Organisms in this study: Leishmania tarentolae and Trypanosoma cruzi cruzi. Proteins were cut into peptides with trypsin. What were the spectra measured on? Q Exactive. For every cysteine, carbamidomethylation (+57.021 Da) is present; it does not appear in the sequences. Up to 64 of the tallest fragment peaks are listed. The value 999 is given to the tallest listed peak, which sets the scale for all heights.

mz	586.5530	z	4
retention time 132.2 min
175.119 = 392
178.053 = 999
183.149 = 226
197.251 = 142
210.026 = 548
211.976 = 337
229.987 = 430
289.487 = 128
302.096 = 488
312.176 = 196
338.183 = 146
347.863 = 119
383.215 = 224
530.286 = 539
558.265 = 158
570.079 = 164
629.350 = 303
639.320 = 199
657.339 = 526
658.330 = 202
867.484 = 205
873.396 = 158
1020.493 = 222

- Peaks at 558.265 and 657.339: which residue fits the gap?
  Subtraction gives 99.074, which matches the residue mass of valine (V) (99.068).

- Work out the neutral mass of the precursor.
  Taking the proton mass 1.00728 off the m/z and then multiplying by 4 gives 2342.183 Da.

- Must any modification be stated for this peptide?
  None to report.

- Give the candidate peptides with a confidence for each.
  1. TVHYGVPIQQSIDEFVFAHR	99%

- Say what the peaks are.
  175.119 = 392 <y1>
178.053 = 999 <unassigned>
183.149 = 226 <unassigned>
197.251 = 142 <unassigned>
210.026 = 548 <unassigned>
211.976 = 337 <unassigned>
229.987 = 430 <unassigned>
289.487 = 128 <unassigned>
302.096 = 488 <unassigned>
312.176 = 196 <y2>
338.183 = 146 <b3>
347.863 = 119 <unassigned>
383.215 = 224 <y3>
530.286 = 539 <y4>
558.265 = 158 <b5>
570.079 = 164 <unassigned>
629.350 = 303 <y5>
639.320 = 199 <b6-H2O>
657.339 = 526 <b6>
658.330 = 202 <unassigned>
867.484 = 205 <b8>
873.396 = 158 <unassigned>
1020.493 = 222 <y8>

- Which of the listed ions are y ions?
  y1, y2, y3, y4, y5 and y8.

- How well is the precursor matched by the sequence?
  The computed m/z is 586.5525; the error is therefore +0.9 ppm.

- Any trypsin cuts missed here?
  It has none.